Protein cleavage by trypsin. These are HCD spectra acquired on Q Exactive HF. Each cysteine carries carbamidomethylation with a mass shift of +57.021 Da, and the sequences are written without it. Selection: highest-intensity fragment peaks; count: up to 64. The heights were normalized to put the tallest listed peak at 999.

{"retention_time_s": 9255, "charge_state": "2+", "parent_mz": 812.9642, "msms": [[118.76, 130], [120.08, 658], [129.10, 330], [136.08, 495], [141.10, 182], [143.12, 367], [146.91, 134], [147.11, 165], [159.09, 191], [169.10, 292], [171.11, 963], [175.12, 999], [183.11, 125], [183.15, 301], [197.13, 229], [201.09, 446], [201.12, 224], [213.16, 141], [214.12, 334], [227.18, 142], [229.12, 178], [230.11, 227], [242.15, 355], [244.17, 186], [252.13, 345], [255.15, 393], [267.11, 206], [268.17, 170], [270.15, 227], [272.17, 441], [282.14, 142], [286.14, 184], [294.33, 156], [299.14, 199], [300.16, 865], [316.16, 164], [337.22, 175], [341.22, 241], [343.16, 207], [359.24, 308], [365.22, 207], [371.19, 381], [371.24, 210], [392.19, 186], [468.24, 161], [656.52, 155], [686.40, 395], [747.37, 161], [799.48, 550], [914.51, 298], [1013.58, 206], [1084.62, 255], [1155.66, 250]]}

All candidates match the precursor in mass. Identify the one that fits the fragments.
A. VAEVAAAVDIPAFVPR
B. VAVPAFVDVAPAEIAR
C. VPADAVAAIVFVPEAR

A
b and y ion matches: 11 for A, 3 for B and 3 for C.

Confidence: confident
Peak labels:
120.08,imm(F)
141.10,PA-CO internal
143.12,a2
169.10,PA internal
171.11,b2
175.12,y1
197.13,VP internal
201.09,AE internal
201.12,EV-CO internal
214.12,AAA internal
229.12,EV internal
242.15,VAA internal
255.15,y2-NH3
272.17,y2
282.14,b3-H2O
286.14,AVD internal
300.16,b3
316.16,PAF internal
371.19,AEVA internal
371.24,y3
686.40,y6
799.48,y7
914.51,y8
1013.58,y9
1084.62,y10
1155.66,y11